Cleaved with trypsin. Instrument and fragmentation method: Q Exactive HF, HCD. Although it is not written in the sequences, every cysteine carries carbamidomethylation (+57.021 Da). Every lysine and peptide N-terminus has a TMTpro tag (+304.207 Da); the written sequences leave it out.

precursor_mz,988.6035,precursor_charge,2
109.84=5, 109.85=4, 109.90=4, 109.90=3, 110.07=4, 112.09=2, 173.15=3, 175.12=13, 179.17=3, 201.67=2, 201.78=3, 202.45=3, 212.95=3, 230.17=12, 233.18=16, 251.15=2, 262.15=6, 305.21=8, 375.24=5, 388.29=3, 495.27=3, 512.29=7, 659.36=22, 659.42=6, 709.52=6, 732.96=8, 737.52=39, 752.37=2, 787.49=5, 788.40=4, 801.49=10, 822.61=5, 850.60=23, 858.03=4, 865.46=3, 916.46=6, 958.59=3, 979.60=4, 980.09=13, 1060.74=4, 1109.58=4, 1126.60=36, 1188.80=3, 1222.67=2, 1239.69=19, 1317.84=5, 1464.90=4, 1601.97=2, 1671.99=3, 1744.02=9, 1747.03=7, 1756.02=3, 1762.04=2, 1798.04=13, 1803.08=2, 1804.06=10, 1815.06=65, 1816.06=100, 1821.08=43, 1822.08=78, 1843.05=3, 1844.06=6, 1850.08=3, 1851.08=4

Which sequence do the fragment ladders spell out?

The neutral mass calculated from the precursor m/z 988.6035 and charge 2+ is 1975.192 Da.

Starting from water plus a proton (19.018), the y series reads from the C-terminus:
y1 175.12: +156.10 = R
y2 262.15: +87.03 = S
y3 375.24: +113.09 = L/I
y4 512.29: +137.05 = H
y5 659.36: +147.07 = F
y6 788.40: +129.04 = E
y7 916.46: +128.06 = Q
y9 1126.60: +210.14 = maybe L/I + P; order not shown
y10 1239.69: +113.09 = L/I
Remaining mass between the last y ion and MH+: 736.51 = K(+304.21) with the terminal +304.21

Here is the b series, read from the N-terminus and starting from a proton (1.007):
b1 737.52: +736.51 = K(+304.21) with the terminal +304.21
b2 850.60: +113.08 = L/I
b4 1060.74: +210.14 = maybe L/I + P; order not shown
b5 1188.80: +128.06 = Q
b6 1317.84: +129.04 = E
b7 1464.90: +147.06 = F
b8 1601.97: +137.07 = H
The whole peptide (MH+ - H2O) lies 356.22 above the last b ion, matching an unread stretch

Reading, N- to C-terminus: KL{210.14}QEFHLSR (unresolved stretches are given as masses). Leu and Ile weigh the same, so both are written L.

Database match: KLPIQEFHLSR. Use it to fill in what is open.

210.14 Da is PI, whose residues add up to 210.137.
The whole peptide comes to 1975.186 Da, against 1975.192 measured.

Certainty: 99%
Peaks accounted for: y1 (175.12); y2 (262.15); y3 (375.24); y4 (512.29); y5 (659.36); y6 (788.40); y7 (916.46); y9 (1126.60); y10 (1239.69); b1 (737.52); b2 (850.60); b4 (1060.74); b5 (1188.80); b6 (1317.84); b6²⁺ (659.42); b7 (1464.90); b7²⁺ (732.96); b8 (1601.97); b8²⁺ (801.49); b9²⁺ (858.03); y4-NH3 (495.27); y9-NH3 (1109.58); y10-NH3 (1222.67); a1 (709.52); a2 (822.61); p-H2O²⁺ (979.60); p-NH3²⁺ (980.09); internal PIQEFH (752.37); H immonium (110.07); R-NH3 immonium (112.09); cleaved tag (305.21)